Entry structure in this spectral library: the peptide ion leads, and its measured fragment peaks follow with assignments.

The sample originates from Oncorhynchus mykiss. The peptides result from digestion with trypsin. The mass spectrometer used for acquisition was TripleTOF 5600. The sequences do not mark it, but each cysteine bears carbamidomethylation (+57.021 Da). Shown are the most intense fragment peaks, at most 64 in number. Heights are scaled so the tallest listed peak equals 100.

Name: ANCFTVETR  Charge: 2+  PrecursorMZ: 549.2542
213.092:7
232.146:7
238.077:7
247.116:7
251.113:11
255.108:11
275.079:11 = internal NC
276.166:18 = y(2)
280.110:14
346.118:18 = b(3)
349.209:11
389.205:11
391.135:11
403.147:11
405.203:39 = y(3)
436.212:14
456.709:11 = y(7)^2
489.281:11
504.273:29 = y(4)
559.207:11
575.305:39
605.326:100 = y(5)
628.309:11
690.327:7
752.388:43 = y(6)
773.335:7
791.329:7
814.371:7
814.427:7
819.373:21
862.404:4
864.489:11
912.420:47 = y(7)
913.383:11
913.483:7
929.475:7
966.450:25
967.476:7
1037.432:11
1206.483:4
1310.648:7
1386.103:4
1389.721:4
Certainty: 0.99

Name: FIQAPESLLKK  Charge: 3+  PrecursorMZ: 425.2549
200.104:10 = internal QA
201.118:2
203.097:1
227.103:8 = internal PE
232.449:2
233.164:83 = a(2)
242.155:5
242.189:4
261.160:23 = b(2)
275.207:7 = y(2)
280.128:3
314.138:5
341.186:3
347.173:3
388.295:10 = y(3)
389.220:14 = b(3)
389.744:4
398.750:3 = y(7)-18^2
405.217:3
409.209:4
430.296:4
460.252:9 = b(4)
498.298:35 = y(9)-18^2
512.305:4
522.303:3
537.805:3
540.304:4 = internal PESLL
588.407:21 = y(5)
591.282:7
608.310:3
622.301:4
623.291:3
646.353:9
647.362:9
668.410:3
686.361:5 = b(6)
699.435:3 = y(6)-18
717.453:11 = y(6)
721.394:3
736.380:2
739.767:3
778.406:5
796.501:6 = y(7)-18
814.500:100 = y(7)
849.485:3
868.519:1 = y(8)-17
869.486:1
885.530:14
885.541:13 = y(8)
886.507:2
886.564:3
996.572:51 = y(9)-17
996.602:2
1013.573:1
1013.592:46 = y(9)
1014.661:1
1126.685:14 = y(10)
1256.714:3
1273.753:49 = precursor
Certainty: 0.99

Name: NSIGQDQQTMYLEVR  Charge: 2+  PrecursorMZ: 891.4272
238.119:21
240.097:21
261.087:11
261.115:11
297.152:42 = b(3)-18
301.121:21
315.158:32 = b(3)
403.227:39 = y(3)
408.162:11
408.196:11
429.176:21
451.135:21
468.245:21
501.211:21
512.221:11
512.263:11
679.368:32 = y(5)
724.195:22
775.412:21
810.380:11
810.436:21
911.462:63 = y(7)
912.485:42
921.442:21
1022.480:21 = y(8)-17
1039.517:43 = y(8)
1048.538:21
1150.560:21 = y(9)-17
1167.589:32 = y(9)
1282.630:46 = y(10)
1283.594:21
1328.613:21
1410.647:32 = y(11)
1410.728:11
1412.703:21
1450.628:21 = y(12)-17
1451.656:22
1467.673:100 = y(12)
1467.751:22
1486.821:11
Certainty: 0.99

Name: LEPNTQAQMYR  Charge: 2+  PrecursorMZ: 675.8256
215.138:37 = a(2)
243.147:25
301.134:12
301.163:12
302.161:25
313.155:37
318.130:25
330.189:25
354.175:25
460.240:25
469.221:25 = y(3)
521.226:25
523.190:25
554.759:100 = y(9)^2
555.278:25 = b(5)
570.281:25
588.290:25
668.347:49
796.401:25
796.456:12
814.257:25
822.352:25
879.456:25
897.406:74 = y(7)
995.448:25 = b(9)-18
1011.460:32 = y(8)
1099.448:25
1108.505:49 = y(9)
1109.568:25
1237.450:25
1237.554:25 = y(10)
1366.639:12
1436.755:12
1452.602:12
1471.826:13
Certainty: 0.99

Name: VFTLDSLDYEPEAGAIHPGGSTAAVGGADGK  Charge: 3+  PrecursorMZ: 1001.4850
204.138:36 = y(2)
215.141:5 = internal TL
219.149:46 = a(2)
221.087:8
226.112:8
227.114:8
235.114:10
235.141:8
247.143:49 = b(2)
249.127:18
298.145:26
304.164:18
316.155:13
330.174:79
348.186:31 = b(3)
355.162:18 = internal PEAG
390.198:22 = y(4)
426.195:23
450.234:11
471.218:16 = internal PGGSTA
477.235:11 = internal FTLD
504.244:74 = y(6)
537.242:14
539.281:16 = internal PEAGAI
542.258:11
579.301:16
603.318:18 = y(7)
609.276:10
641.324:26 = y(15)^2
645.306:21
648.338:13
674.349:13 = y(8)
676.340:34
679.312:10
705.290:8
716.355:8
745.393:10 = y(9)
776.417:8 = b(7)
795.410:8
805.847:8
808.375:10
846.444:8 = y(10)
873.437:10 = b(8)-18
891.494:8
975.473:10
1047.500:18 = y(13)
1056.497:16 = y(23)^2
1083.448:10
1113.999:16 = y(24)^2
1114.528:32
1144.552:100 = y(14)
1146.575:13
1170.562:10 = y(25)^2
1171.047:10
1264.621:8
1272.075:21
1281.604:16 = y(15)
1282.641:24
1283.578:13
1318.647:8
1394.718:13 = y(16)
1425.710:21
1425.801:13
1819.897:75 = y(21)
Certainty: 0.99

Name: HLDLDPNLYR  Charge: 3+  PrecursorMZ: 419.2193
206.133:1
212.104:7 = internal PN
223.155:7 = a(2)
226.134:1 = y(3)^2
228.132:1
229.116:1
233.156:2
250.166:2
251.152:12 = b(2)
252.161:2
280.168:3
304.171:2
321.158:4 = y(2)-17
323.680:2
331.689:24 = y(5)^2
332.185:11
338.185:16 = y(2)
348.170:12 = b(3)-18
366.179:19 = b(3)
413.220:2 = precursor-18^3
443.229:3
451.269:36 = y(3)
461.251:2 = b(4)-18
479.261:34 = b(4)
536.826:5
545.341:2
548.282:19 = y(4)-17
565.313:32 = y(4)
576.284:16 = b(5)-18
592.357:2
594.288:100 = b(5)
645.341:39 = y(5)-17
662.365:26 = y(5)
675.425:1
691.370:2
692.338:2
760.371:1 = y(6)-17
788.353:3 = b(7)-17
789.453:5
805.383:14 = b(7)
885.513:1
902.543:3
1143.670:4
1238.640:4
1255.669:2
1255.779:3
Certainty: 0.99